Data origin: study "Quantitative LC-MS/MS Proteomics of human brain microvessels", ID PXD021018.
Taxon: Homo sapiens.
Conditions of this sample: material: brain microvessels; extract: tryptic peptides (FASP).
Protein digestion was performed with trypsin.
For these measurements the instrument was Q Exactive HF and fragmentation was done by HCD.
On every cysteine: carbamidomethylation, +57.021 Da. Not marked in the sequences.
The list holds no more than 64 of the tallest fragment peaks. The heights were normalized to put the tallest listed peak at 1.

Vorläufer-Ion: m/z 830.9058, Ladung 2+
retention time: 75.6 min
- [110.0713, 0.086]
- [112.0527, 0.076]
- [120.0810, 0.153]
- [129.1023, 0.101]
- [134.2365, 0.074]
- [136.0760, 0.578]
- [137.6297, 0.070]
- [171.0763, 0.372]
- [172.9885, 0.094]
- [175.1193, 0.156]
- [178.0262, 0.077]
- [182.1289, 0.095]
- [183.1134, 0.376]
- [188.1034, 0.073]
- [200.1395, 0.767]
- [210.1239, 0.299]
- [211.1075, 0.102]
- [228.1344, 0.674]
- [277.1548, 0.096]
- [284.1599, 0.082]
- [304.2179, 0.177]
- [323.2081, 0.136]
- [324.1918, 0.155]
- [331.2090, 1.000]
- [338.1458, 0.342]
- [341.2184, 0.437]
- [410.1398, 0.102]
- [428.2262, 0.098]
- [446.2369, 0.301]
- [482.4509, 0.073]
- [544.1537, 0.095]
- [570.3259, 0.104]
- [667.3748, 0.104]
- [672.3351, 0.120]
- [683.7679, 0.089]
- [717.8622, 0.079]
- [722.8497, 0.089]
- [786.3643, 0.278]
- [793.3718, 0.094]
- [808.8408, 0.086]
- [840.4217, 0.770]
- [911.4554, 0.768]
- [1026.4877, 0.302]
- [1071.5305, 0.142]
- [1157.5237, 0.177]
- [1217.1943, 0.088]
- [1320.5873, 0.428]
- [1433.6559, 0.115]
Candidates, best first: {"QVIYMDAPAPEN[Deamidated]GVR": 0.99}
Mods: deamidation on N12
Elemental formula: C72H113N19O24S
Calculated mass: 1659.7927 Da
Error: +2.6 ppm
Cleavages seen: 10 of 14
From protein: Laminin subunit alpha-1 (LAMA1, P25391)
Protein positions: 1268-1282
Protein's organism: Homo sapiens
Fragment matches:
- y3, 331.2090
- y8, 840.4217
- y9, 911.4554
- a2, 200.1395
- b2, 228.1344
- Imm-Y, 136.0760
- b3, 341.2184
- y12, 1320.5873
- y10, 1026.4877
- y4, 446.2369
- b2-H2O, 210.1239
- y11, 1157.5237
- y1, 175.1193
- b3-NH3, 324.1918
- b3-H2O, 323.2081
- y6, 672.3351
- b2-NH3, 211.1075
- int YMD, 410.1398
- y4-H2O, 428.2262
- int IY, 277.1548